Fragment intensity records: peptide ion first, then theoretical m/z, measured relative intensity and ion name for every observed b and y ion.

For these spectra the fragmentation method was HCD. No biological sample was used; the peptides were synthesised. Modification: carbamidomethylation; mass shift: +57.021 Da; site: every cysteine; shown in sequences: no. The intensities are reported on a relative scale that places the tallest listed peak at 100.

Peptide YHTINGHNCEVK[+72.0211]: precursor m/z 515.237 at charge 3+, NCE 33
110.071(57) [y(1)(2+)]
301.130(100) [b(2)]
402.177(9) [b(3)]
447.245(3) [y(3)]
458.203(16) [y(7)(2+)]
469.217(5) [b(8)(2+)]
686.326(8) [b(6)]
915.399(6) [y(7)]

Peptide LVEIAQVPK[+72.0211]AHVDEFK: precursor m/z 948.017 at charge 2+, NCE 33
147.113(4) [y(1)]
213.160(26) [b(2)]
294.181(4) [y(2)]
342.202(36) [b(3)]
423.224(2) [y(3)]
455.286(7) [b(4)]
526.324(7) [b(5)]
538.251(4) [y(4)]
571.796(6) [y(9)(2+)]
621.330(1) [y(10)(2+)]
637.319(4) [y(5)]
654.382(6) [b(6)]
685.359(1) [y(11)(2+)]
720.878(1) [y(12)(2+)]
753.451(3) [b(7)]
774.378(12) [y(6)]
777.420(1) [y(13)(2+)]
841.941(1) [y(14)(2+)]
845.415(11) [y(7)]
891.475(1) [y(15)(2+)]
1045.531(4) [y(8)]
1142.584(100) [y(9)]
1241.652(19) [y(10)]
1369.711(7) [y(11)]
1440.748(18) [y(12)]
1553.832(3) [y(13)]
1601.853(1) [b(14)]
1682.875(2) [y(14)]

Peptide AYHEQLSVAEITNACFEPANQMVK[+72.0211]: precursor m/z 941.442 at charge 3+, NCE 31
110.071(100) [y(1)(2+)]
219.134(1) [y(1)]
225.125(3) [y(3)(2+)]
235.108(4) [b(2)]
318.202(1) [y(2)]
346.176(1) [y(5)(2+)]
372.167(8) [b(3)]
464.730(7) [b(8)(2+)]
500.248(13) [b(9)(2+)]
501.209(11) [b(4)]
564.770(2) [b(10)(2+)]
621.312(3) [b(11)(2+)]
629.268(10) [b(5)]
671.836(8) [b(12)(2+)]
691.344(3) [y(5)]
728.857(2) [b(13)(2+)]
740.832(1) [y(12)(2+)]
742.352(23) [b(6)]
764.376(27) [b(14)(2+)]
829.384(10) [b(7)]
859.434(1) [y(7)]
928.452(14) [b(8)]
988.477(16) [y(8)]
999.489(17) [b(9)]
1128.532(41) [b(10)]
1135.545(22) [y(9)]
1241.616(9) [b(11)]
1253.062(1) [b(22)(2+)]
1342.664(2) [b(12)]
1456.707(1) [b(13)]
1527.744(1) [b(14)]

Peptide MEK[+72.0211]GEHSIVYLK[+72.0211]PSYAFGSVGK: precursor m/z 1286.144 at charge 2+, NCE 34
147.113(16) [y(1)]
204.134(27) [y(2)]
303.203(13) [y(3)]
390.235(18) [y(4)]
447.256(38) [y(5)]
461.206(23) [b(3)]
594.325(38) [y(6)]
665.362(23) [y(7)]
784.329(26) [b(6)]
828.425(12) [y(8)]
871.361(50) [b(7)]
984.445(41) [b(8)]
1012.510(100) [y(10)]
1083.514(95) [b(9)]
1212.626(59) [y(11)]
1246.577(39) [b(10)]
1325.710(12) [y(12)]
1359.661(45) [b(11)]
1488.773(21) [y(13)]
1559.777(54) [b(12)]
1587.842(32) [y(14)]
1700.926(15) [y(15)]